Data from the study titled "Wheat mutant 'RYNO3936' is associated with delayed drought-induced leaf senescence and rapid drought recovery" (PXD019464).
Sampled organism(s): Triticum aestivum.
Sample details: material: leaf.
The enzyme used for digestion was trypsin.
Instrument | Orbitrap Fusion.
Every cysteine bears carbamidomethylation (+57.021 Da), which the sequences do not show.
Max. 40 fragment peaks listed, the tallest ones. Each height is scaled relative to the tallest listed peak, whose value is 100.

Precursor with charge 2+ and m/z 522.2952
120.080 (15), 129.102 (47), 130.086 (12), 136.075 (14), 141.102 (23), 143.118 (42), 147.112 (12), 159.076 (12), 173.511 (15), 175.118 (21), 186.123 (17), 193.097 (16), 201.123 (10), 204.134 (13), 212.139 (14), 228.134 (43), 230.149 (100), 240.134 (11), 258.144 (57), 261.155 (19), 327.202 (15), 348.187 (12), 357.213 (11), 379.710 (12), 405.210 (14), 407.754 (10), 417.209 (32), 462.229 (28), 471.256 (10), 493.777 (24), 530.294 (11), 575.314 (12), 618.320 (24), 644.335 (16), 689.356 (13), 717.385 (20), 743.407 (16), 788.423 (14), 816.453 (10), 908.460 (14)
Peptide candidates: {"LNVVIDNTR": "secure"}
Monoisotopic mass: 1042.5771 Da
Mass error: -1.2 ppm
Intensity explained: 16%
Termini: one end was not made by the enzyme
Peak annotations: 175.118 [y1]; 228.134 [b2]; 327.202 [b3]; 618.320 [y5]; 717.385 [y6]; 816.453 [y7]